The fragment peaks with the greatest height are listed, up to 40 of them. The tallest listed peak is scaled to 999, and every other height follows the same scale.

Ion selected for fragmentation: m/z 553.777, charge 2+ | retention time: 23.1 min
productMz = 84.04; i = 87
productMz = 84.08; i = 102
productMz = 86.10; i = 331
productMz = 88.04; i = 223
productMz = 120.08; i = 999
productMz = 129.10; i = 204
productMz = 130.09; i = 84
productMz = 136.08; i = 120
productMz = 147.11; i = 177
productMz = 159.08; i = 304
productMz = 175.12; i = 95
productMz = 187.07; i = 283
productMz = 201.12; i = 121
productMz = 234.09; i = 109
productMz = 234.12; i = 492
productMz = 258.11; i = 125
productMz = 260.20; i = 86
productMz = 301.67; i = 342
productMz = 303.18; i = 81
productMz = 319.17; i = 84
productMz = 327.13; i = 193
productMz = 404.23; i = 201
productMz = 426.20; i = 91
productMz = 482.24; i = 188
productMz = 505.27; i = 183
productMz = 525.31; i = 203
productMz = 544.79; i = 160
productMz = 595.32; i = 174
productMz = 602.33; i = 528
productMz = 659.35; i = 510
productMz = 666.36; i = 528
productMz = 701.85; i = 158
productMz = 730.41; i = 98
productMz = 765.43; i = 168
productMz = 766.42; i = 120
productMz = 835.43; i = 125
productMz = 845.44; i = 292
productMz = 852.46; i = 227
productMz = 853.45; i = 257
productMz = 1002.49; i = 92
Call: NFDDQQVLK
Match probability: 99%
Modifications: none
Elemental formula: C48H75N13O17
Backbone bonds with an ion: 4 of 8
Precursor neutral mass: 1105.539 Da
Residues the ladder does not order: N1-F2, D4-V7
Fragment annotation:
productMz = 84.04; i = 87; annotation = imm(Q-17)
productMz = 84.08; i = 102; annotation = imm(K-17)
productMz = 86.10; i = 331; annotation = imm(L/I)
productMz = 88.04; i = 223; annotation = imm(D)
productMz = 120.08; i = 999; annotation = imm(F)
productMz = 129.10; i = 204; annotation = y1-18
productMz = 130.09; i = 84; annotation = y1-17
productMz = 136.08; i = 120; annotation = n/a
productMz = 147.11; i = 177; annotation = y1
productMz = 159.08; i = 304; annotation = n/a
productMz = 175.12; i = 95; annotation = n/a
productMz = 187.07; i = 283; annotation = n/a
productMz = 201.12; i = 121; annotation = n/a
productMz = 234.09; i = 109; annotation = n/a
productMz = 234.12; i = 492; annotation = a2
productMz = 258.11; i = 125; annotation = n/a
productMz = 260.20; i = 86; annotation = y2
productMz = 301.67; i = 342; annotation = n/a
productMz = 303.18; i = 81; annotation = n/a
productMz = 319.17; i = 84; annotation = n/a
productMz = 327.13; i = 193; annotation = n/a
productMz = 404.23; i = 201; annotation = n/a
productMz = 426.20; i = 91; annotation = n/a
productMz = 482.24; i = 188; annotation = n/a
productMz = 505.27; i = 183; annotation = n/a
productMz = 525.31; i = 203; annotation = n/a
productMz = 544.79; i = 160; annotation = n/a
productMz = 595.32; i = 174; annotation = n/a
productMz = 602.33; i = 528; annotation = n/a
productMz = 659.35; i = 510; annotation = n/a
productMz = 666.36; i = 528; annotation = n/a
productMz = 701.85; i = 158; annotation = n/a
productMz = 730.41; i = 98; annotation = y6
productMz = 765.43; i = 168; annotation = n/a
productMz = 766.42; i = 120; annotation = n/a
productMz = 835.43; i = 125; annotation = n/a
productMz = 845.44; i = 292; annotation = y7
productMz = 852.46; i = 227; annotation = n/a
productMz = 853.45; i = 257; annotation = n/a
productMz = 1002.49; i = 92; annotation = n/a
Probable second peptide in the scan: KPEGLPSGSFGPTTAGR/3 at m/z 553.62, with y1 175.12, y3 303.18, y4 404.23, y5 505.27, b5 525.31, y6 602.33, y7 659.35

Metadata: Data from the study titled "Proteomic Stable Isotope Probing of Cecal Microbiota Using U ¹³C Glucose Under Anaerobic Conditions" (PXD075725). Peptides were produced with trypsin as the protease. Instrument used: Orbitrap Fusion Lumos. Fragmentation used: HCD.